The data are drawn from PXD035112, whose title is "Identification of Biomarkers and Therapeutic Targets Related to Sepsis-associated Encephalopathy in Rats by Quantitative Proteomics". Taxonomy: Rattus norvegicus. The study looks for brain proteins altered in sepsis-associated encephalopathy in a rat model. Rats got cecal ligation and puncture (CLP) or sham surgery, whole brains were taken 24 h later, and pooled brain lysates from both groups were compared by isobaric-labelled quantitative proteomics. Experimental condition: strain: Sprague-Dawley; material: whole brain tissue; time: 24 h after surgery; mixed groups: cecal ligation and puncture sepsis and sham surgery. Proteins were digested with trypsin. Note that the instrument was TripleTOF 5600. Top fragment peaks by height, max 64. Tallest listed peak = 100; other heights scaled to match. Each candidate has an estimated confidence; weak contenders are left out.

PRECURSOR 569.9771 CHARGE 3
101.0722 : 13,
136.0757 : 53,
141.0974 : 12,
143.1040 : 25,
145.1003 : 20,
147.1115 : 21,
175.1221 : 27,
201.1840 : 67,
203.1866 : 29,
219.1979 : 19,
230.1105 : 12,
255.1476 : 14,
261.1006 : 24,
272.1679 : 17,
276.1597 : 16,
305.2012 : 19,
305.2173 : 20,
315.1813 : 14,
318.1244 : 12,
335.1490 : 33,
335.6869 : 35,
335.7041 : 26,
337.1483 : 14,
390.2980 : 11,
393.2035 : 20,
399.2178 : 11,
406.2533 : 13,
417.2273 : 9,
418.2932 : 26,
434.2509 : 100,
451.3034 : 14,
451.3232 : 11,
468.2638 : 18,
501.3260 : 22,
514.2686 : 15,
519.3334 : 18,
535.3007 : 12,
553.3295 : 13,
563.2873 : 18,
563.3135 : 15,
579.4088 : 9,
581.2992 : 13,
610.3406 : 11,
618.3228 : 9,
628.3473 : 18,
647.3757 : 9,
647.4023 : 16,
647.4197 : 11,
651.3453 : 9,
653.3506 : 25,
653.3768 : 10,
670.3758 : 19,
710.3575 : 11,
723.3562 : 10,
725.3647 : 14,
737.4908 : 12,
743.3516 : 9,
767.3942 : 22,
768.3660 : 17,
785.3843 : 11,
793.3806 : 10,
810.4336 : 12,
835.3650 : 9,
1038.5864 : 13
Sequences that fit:
1) [iTRAQ8plex]-LTQYIDGQGRPR: 99%
Precursor error: -16.1 ppm | Matched intensity: 31% | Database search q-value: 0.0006 | Observed mass: 1706.909 Da
Annotation: 175.1221 = y1, 272.1679 = y2, 670.3758 = y6, 335.6869 = y6++, 393.2035 = y7++, 418.2932 = b1, 647.4023 = b3, 1038.5864 = b6, 255.1476 = y2-NH3, 468.2638 = y4-NH3, 653.3506 = y6-NH3, 767.3942 = y7-H2O, 768.3660 = y7-NH3, 501.3260 = b2-H2O, 390.2980 = a1, 101.0722 = imm Q, 136.0757 = imm Y